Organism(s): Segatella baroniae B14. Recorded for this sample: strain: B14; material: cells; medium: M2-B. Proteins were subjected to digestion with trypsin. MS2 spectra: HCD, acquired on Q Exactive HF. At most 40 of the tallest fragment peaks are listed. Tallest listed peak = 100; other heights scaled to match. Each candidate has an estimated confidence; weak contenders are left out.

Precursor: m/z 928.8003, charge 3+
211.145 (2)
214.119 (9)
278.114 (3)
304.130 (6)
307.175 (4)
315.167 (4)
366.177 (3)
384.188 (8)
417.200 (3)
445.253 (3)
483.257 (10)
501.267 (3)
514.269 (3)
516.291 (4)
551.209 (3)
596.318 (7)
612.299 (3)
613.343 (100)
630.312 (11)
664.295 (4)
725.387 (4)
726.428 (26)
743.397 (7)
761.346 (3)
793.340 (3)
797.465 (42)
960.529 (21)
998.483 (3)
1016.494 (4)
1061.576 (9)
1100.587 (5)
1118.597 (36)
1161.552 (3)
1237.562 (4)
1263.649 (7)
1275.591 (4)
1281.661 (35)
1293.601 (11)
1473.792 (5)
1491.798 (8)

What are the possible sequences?
NVTSVEIN(+0.98)GTYNPIYGTYAIPAGNVR
How sure: 90%

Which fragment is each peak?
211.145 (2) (int. PI)
214.119 (9) (b2)
278.114 (3) (int. YN)
304.130 (6) (?)
307.175 (4) (y6++)
315.167 (4) (b3)
366.177 (3) (?)
384.188 (8) (b4-H2O)
417.200 (3) (int. TSVE)
445.253 (3) (y4)
483.257 (10) (b5-H2O)
501.267 (3) (b5)
514.269 (3) (?)
516.291 (4) (y5)
551.209 (3) (?)
596.318 (7) (y6-NH3)
612.299 (3) (b6-H2O)
613.343 (100) (y6)
630.312 (11) (b6)
664.295 (4) (?)
725.387 (4) (b7-H2O)
726.428 (26) (y7)
743.397 (7) (b7)
761.346 (3) (?)
793.340 (3) (?)
797.465 (42) (y8)
960.529 (21) (y9)
998.483 (3) (b10-H2O)
1016.494 (4) (b10)
1061.576 (9) (y10)
1100.587 (5) (y11-H2O)
1118.597 (36) (y11)
1161.552 (3) (b11-H2O)
1237.562 (4) (?)
1263.649 (7) (y12-H2O)
1275.591 (4) (b12-H2O)
1281.661 (35) (y12)
1293.601 (11) (b12)
1473.792 (5) (y14-H2O)
1491.798 (8) (y14)

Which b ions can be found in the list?
b2, b3, b5, b6, b7, b10 and b12.